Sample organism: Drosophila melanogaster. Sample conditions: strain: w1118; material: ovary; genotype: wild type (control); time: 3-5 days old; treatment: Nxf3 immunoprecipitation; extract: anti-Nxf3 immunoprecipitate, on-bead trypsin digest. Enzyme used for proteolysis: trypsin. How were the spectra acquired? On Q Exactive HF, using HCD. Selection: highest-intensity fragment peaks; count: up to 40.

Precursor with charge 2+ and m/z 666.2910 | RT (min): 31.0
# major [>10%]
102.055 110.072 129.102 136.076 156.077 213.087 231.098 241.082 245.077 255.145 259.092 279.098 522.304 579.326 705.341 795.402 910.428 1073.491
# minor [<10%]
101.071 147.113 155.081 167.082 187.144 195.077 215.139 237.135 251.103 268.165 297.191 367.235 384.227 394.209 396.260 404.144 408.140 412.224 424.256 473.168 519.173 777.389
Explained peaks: 102.055 -> a(1), 110.072 -> imm. H, 136.076 -> imm. Y, 155.081 -> int GP, 156.077 -> y(1), 231.098 -> a(2), 237.135 -> y(2)-H2O, 241.082 -> b(2)-H2O, 245.077 -> int DE, 251.103 -> int YD-CO, 255.145 -> y(2), 259.092 -> b(2), 268.165 -> int PGI, 279.098 -> int YD, 367.235 -> int PGIV, 404.144 -> b(3)-H2O, 408.140 -> int EYD, 519.173 -> b(4)-H2O, 522.304 -> y(5), 579.326 -> y(6), 777.389 -> y(8)-H2O, 795.402 -> y(8), 910.428 -> y(9), 1073.491 -> y(10)
Shortlist:
1) EEYDESGPGIVH, very high
Mods: none
Monoisotopic mass: 1330.5677 Da
Mass error: -0.2 ppm
Explained intensity: 80%
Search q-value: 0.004
Precursor neutral mass: 1330.567 Da
Cleavage: one end was not made by the enzyme
Order not shown by the fragments: E5-S6, P8-I10